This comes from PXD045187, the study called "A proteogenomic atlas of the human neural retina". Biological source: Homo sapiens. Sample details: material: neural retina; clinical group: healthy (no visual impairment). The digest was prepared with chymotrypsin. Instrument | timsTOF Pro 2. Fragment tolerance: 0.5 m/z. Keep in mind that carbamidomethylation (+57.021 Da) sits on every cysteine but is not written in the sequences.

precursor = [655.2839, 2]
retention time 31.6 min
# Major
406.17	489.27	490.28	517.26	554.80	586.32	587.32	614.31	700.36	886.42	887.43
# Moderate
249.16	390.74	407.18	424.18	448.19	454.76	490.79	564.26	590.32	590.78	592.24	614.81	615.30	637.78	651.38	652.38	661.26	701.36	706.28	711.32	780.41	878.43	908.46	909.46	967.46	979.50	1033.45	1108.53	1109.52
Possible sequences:
1. EFM(+15.99)WNPHLGY | near certain, 99%
Modifications: oxidation on M3
Molecular formula: C62H80N14O16S
Calculated mass: 1308.5597 Da
From protein: Creatine kinase B-type (CKB, P12277)
Organism: Homo sapiens
Precursor neutral mass: 1308.553 Da
Residues whose order the peaks leave open: H7-Y10
Identified fragments:
489.27  y4
586.32  y5
700.36  y6
886.42  y7
1033.45  y8
517.26  y8 2+
590.78  y9 2+
424.18  b3
406.17  b3-H2O
592.24  b4-H2O
706.28  b5-H2O
249.16  a2
407.18  b3-H2O iso1
587.32  y5 iso1
701.36  y6 iso1
887.43  y7 iso1